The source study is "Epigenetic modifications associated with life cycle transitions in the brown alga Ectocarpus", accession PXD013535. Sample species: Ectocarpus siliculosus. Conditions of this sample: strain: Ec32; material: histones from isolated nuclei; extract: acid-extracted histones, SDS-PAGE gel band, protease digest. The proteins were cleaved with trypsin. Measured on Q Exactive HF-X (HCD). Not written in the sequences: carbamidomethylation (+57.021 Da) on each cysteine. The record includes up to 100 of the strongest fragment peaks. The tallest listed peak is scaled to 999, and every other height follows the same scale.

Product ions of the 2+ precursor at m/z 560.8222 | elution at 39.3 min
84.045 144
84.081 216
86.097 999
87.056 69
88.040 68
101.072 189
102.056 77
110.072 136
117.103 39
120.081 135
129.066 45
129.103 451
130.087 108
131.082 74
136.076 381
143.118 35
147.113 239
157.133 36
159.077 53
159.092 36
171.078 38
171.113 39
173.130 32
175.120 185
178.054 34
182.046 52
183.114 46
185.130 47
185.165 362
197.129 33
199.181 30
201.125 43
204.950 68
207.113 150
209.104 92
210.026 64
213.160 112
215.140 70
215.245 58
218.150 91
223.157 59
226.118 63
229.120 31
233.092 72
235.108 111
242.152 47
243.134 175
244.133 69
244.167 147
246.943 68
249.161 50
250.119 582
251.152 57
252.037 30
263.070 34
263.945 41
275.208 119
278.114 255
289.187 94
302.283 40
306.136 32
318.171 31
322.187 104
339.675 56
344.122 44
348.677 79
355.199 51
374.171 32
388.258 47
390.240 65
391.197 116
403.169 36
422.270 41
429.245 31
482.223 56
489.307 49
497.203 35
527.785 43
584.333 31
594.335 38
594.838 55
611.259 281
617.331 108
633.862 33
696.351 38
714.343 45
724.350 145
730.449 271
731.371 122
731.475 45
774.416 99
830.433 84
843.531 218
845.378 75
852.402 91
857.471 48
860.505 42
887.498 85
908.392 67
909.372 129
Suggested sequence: NYLGLAVDKK (prob. 99%)
Mods: none; Formula: C51H85N13O15; Precursor mass error: +0.9 ppm; Share of listed intensity explained: 42%; Cleavages seen: 6 of 9; Source protein: 30S ribosomal protein 3, chloroplastic (ycf65, D1J701); Position in protein: 16-25; Protein's organism: Ectocarpus siliculosus; Order not shown by the fragments: N1-Y2, G4-A6
Labelled peaks:
84.081: imm(K-NH3)
86.097: imm(L/I)
87.056: a1
88.040: imm(D)
129.103: y1-H2O
130.087: y1-NH3
136.076: imm(Y)
147.113: y1
242.152: internal GLA
250.119: a2
275.208: y2
278.114: b2
374.171: b3-NH3
390.240: y3
391.197: b3
422.270: y8++
489.307: y4
730.449: y7
843.531: y8
Probably co-isolated: AHICEIQVNGGDVAAK [z=3] - b2 209.104, y2 218.150, y3 289.187, b3 322.187, y4 388.258, b4 482.223, b5 611.259, y7 617.331, b6 724.350, y8 731.371, b7 852.402